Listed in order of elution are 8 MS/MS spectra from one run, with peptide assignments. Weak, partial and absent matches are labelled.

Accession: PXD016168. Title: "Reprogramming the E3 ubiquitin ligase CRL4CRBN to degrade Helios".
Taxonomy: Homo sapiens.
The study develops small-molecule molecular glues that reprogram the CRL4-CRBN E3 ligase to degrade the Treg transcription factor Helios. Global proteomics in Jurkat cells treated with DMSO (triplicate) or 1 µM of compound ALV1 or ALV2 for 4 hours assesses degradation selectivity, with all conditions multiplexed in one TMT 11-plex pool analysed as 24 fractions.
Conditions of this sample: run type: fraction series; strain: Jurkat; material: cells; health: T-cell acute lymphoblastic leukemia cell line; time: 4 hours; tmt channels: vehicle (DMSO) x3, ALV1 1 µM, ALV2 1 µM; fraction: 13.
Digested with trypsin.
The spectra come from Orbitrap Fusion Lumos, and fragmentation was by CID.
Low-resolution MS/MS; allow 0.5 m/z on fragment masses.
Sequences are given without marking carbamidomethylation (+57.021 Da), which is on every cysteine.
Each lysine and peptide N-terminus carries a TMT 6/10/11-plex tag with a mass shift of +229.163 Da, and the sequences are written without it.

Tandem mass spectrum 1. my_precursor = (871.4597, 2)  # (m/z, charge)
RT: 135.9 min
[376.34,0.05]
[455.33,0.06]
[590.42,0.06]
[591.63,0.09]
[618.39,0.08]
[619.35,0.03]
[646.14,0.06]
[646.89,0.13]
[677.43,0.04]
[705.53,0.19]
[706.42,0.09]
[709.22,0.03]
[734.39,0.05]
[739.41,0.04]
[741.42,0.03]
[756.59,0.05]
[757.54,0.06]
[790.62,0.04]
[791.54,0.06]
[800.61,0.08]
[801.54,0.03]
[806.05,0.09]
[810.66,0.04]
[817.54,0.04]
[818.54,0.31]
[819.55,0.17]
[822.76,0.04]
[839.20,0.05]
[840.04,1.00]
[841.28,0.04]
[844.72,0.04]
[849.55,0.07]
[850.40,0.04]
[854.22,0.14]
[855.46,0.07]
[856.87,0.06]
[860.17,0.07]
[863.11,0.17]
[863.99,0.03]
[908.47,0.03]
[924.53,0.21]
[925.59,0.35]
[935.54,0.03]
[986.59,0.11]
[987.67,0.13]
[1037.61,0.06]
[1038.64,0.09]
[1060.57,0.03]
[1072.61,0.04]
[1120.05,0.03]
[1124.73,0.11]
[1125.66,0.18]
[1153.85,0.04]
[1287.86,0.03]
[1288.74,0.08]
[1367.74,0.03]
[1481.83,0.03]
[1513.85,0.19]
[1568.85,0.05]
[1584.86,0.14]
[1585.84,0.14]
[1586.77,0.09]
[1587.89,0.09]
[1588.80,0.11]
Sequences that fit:
1. PQYSLPAPSYFSR - 85%
2. anything else - 15%
Fragment ions:
b2	455.33
a3	590.42
b3	618.39
b3 isotope	619.35
a4	677.43
b4	705.53
b4 isotope	706.42
y6-NH3	739.41
a5	790.62
b5-H2O	800.61
b5	818.54
b5 isotope	819.55
y8	924.53
b7	986.59
y9	1037.61
y10	1124.73

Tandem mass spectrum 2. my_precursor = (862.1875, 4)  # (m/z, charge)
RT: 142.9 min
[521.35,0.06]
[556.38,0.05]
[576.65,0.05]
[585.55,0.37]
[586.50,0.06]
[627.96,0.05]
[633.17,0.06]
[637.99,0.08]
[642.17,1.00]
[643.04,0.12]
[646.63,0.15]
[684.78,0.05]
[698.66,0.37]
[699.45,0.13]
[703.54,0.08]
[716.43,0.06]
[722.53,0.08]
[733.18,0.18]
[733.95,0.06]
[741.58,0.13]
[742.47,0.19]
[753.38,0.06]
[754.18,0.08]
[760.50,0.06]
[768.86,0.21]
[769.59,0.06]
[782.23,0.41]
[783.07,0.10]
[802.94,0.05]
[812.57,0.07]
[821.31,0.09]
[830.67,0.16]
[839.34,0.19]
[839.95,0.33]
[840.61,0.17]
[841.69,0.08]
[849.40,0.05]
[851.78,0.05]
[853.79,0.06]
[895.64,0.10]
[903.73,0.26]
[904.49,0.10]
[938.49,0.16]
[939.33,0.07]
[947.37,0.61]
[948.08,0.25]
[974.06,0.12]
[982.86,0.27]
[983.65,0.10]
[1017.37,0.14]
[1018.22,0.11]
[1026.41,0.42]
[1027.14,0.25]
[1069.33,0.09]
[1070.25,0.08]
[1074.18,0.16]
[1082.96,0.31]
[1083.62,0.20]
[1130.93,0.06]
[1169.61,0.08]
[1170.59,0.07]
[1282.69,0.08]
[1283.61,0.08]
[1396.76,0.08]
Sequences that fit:
1. YYGQN(deam)GQQILSASQDGTLQSFSTVHEK - 70%
2. YYGQ(deam)NGQQILSASQDGTLQSFSTVHEK - 20%
Too few site-determining ions to place the modification firmly.
Fragment ions under the best match:
b2	556.38
a3 or b8^2+	585.55
y3 or b9^2+	642.17
y9^2+	646.63
b10^2+	698.66
y18^3+	722.53
y4	741.58
y12^2+	782.23
b13^2+	821.31
y13-H2O^2+	830.67
y14^2+	903.73
y15^2+	947.37
y16^2+	982.86
y17^2+	1026.41
b18-H2O^2+	1069.33
y18^2+	1082.96
b8	1169.61
b8 isotope	1170.59
b9	1282.69

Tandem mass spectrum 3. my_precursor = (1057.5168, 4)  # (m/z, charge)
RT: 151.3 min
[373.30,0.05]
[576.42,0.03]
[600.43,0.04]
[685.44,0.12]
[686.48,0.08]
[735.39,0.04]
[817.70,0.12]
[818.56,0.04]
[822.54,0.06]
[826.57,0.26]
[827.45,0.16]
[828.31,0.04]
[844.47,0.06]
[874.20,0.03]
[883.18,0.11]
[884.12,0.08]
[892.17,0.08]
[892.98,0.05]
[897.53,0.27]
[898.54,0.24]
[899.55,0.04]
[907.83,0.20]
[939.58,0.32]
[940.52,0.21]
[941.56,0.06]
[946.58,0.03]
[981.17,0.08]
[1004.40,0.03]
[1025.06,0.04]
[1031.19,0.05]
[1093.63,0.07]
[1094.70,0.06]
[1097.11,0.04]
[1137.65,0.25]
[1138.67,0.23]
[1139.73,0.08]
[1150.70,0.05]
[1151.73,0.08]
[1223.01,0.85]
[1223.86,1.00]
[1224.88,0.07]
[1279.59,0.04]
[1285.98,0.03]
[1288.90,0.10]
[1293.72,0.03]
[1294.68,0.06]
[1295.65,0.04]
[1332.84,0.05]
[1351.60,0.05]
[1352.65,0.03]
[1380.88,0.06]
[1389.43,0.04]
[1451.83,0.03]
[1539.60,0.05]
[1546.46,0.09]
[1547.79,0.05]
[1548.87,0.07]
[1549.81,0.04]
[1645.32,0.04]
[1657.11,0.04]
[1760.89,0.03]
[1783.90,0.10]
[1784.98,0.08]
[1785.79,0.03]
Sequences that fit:
1. GPESPELPTPSENSMPPGLSTPTASQEGAGPVPDPSQPTR with an M+1 precursor - 85%
2. anything else - 15%
Fragment ions:
y3	373.30
b4	600.43
y6	685.44
b6	826.57
b6 isotope	827.45
y8	897.53
b7	939.58
b7 isotope	940.52
y19^2+	946.58
y10	1093.63
y10 isotope	1094.70
y22^2+	1097.11
b9	1137.65
b9 isotope	1138.67
y11	1150.70
y25^2+	1223.01
b13-NH3	1547.79

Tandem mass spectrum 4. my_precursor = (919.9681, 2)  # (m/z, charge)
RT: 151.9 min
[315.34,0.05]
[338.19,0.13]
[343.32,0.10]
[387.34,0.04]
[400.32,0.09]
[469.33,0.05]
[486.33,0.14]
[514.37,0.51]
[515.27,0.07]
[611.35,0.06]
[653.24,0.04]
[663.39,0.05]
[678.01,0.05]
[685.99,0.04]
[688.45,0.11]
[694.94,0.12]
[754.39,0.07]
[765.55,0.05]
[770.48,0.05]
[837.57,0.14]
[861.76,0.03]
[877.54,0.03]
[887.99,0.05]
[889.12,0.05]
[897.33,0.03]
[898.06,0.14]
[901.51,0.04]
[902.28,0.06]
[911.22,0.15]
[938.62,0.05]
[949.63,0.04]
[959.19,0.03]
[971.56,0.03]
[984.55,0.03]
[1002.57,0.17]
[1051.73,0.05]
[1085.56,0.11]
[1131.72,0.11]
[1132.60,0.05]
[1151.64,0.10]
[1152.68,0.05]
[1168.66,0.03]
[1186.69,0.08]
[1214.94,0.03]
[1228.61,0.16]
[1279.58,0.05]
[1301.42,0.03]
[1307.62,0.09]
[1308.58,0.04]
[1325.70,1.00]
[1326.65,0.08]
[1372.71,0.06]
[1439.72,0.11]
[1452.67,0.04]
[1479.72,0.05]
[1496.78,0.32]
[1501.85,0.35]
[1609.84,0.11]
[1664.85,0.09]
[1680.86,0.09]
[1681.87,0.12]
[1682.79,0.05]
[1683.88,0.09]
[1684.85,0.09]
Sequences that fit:
1. LGNPPETFTWEYR - 99%
Fragment ions:
a1	315.34
y2	338.19
b1	343.32
b2	400.32
a3	486.33
b3	514.37
b3 isotope	515.27
b4	611.35
y4	653.24
y10^2+	663.39
y5	754.39
b6	837.57
y6	901.51
parent-H2O^2+	911.22
b7	938.62
y7-H2O	984.55
y7	1002.57
b8	1085.56
y8	1131.72
y8 isotope	1132.60
b9-H2O	1168.66
b9	1186.69
y9	1228.61
y10-H2O	1307.62
y10	1325.70
y10 isotope	1326.65
b10	1372.71
y11	1439.72
y12-NH3	1479.72
y12	1496.78
b11	1501.85
b12	1664.85

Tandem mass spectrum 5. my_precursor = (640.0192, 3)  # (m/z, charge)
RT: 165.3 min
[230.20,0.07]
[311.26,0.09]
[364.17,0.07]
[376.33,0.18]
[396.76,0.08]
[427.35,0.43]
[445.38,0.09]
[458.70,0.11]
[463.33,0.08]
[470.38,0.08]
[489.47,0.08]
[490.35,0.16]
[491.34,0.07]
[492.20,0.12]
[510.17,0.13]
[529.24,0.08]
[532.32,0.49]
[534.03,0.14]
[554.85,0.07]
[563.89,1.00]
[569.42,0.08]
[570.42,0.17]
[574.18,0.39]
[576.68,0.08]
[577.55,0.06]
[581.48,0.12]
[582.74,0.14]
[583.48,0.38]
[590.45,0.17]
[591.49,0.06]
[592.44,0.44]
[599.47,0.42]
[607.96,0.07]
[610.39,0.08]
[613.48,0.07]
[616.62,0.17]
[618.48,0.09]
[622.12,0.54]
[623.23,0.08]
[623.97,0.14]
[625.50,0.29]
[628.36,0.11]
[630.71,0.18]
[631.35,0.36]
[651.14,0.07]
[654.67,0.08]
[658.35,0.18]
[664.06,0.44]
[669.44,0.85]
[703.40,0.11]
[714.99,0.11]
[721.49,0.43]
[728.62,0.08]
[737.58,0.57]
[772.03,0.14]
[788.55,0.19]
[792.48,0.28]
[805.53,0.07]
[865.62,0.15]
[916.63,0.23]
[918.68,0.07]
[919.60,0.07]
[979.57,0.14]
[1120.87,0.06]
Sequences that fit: unknown

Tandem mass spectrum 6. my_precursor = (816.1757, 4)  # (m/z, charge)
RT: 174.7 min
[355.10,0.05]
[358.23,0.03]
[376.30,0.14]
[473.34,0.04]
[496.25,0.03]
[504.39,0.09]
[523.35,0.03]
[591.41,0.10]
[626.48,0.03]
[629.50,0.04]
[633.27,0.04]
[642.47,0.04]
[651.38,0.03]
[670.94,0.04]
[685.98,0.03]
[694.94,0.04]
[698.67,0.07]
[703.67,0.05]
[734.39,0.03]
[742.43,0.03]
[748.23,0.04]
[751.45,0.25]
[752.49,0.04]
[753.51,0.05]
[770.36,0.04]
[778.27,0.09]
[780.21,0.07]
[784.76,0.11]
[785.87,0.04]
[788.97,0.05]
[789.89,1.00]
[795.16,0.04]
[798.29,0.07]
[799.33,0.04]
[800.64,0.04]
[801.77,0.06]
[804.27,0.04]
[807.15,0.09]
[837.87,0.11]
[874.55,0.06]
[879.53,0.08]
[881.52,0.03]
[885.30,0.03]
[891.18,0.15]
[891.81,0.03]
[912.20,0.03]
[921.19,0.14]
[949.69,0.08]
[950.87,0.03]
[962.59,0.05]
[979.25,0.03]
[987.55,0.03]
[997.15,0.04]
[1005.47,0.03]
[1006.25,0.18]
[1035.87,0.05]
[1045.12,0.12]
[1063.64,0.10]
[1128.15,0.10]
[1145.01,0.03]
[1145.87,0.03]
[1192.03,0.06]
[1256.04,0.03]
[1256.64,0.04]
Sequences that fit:
1. W(diox)LSTRPEVASIEPLGLDEQQCSQK - 75%
2. anything else - 25%
Fragment ions:
y1	376.30
y2	504.39
y3	591.41
b9^2+	651.38
b10^2+	694.94
y4-NH3	734.39
y4	751.45
y4 isotope	752.49
b12-H2O^2+	807.15
y5	879.53
b14^2+	921.19
b15^2+	949.69
b16^2+	1006.25
b17^2+	1063.64
b18^2+	1128.15

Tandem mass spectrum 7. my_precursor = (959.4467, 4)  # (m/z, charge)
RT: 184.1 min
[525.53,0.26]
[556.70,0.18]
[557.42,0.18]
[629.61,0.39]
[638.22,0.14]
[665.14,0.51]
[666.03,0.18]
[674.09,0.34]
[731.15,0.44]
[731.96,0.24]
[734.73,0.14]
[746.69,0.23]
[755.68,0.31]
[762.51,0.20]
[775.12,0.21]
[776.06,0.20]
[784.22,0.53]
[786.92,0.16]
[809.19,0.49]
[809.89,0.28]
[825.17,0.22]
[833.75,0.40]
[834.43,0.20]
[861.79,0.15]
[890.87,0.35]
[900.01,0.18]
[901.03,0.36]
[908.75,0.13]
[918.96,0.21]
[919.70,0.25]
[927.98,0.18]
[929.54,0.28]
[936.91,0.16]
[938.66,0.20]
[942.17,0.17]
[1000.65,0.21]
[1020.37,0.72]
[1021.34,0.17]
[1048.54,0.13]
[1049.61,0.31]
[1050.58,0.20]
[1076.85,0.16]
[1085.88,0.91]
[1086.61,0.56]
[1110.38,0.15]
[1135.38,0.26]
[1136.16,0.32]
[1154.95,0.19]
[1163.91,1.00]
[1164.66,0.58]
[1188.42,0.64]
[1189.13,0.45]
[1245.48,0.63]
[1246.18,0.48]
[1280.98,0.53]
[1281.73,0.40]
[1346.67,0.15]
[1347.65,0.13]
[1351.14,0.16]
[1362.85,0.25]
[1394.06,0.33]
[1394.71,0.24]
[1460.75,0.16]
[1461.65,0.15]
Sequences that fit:
1. MFSTGSGNTYAYGVMDSGYRPNLSPEEAYDLGR - 90%
Fragment ions:
y9^2+	525.53
y13^2+	731.15
y14^2+	809.19
y24^3+	908.75
y16^2+	918.96
y18^2+	1020.37
y9	1049.61
y9 isotope	1050.58
y19^2+	1085.88
y20^2+	1135.38
y21^2+	1163.91
b20^2+	1188.42
y22^2+	1245.48
y23^2+	1280.98
b11	1346.67
b11 isotope	1347.65
b24^2+	1394.06
y13	1460.75
y13 isotope	1461.65

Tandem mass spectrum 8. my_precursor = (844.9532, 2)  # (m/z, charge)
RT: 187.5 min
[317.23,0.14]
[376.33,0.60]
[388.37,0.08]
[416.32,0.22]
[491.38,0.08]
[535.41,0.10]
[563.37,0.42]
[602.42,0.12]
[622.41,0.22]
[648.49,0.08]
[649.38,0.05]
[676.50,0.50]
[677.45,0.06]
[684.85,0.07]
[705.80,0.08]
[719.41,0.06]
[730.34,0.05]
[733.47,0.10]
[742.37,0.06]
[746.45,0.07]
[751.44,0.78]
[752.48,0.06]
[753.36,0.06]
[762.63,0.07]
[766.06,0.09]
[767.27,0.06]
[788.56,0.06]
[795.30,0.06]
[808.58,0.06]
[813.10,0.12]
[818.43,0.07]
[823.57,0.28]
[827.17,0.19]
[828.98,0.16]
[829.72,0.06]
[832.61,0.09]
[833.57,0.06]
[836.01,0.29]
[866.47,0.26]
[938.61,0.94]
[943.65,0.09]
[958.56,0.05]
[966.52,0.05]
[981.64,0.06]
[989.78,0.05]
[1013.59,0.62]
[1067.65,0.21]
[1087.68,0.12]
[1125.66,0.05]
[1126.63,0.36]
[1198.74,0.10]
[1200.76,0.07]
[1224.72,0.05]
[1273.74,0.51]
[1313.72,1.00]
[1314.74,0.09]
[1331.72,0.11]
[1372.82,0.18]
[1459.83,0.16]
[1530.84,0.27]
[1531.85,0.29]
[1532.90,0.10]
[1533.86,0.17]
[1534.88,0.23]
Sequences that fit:
1. SVFIFDEMDK - 99%
Fragment ions:
b1	317.23
y1	376.33
a2	388.37
b2	416.32
y2	491.38
a3	535.41
b3	563.37
y3	622.41
a4	648.49
b4	676.50
b4 isotope	677.45
y4-H2O	733.47
y4	751.44
y4 isotope	752.48
b5	823.57
parent-H2O^2+	836.01
y5	866.47
b6	938.61
y6	1013.59
b7	1067.65
y7	1126.63
b8	1198.74
y8	1273.74
b9	1313.72
b9 isotope	1314.74
y9	1372.82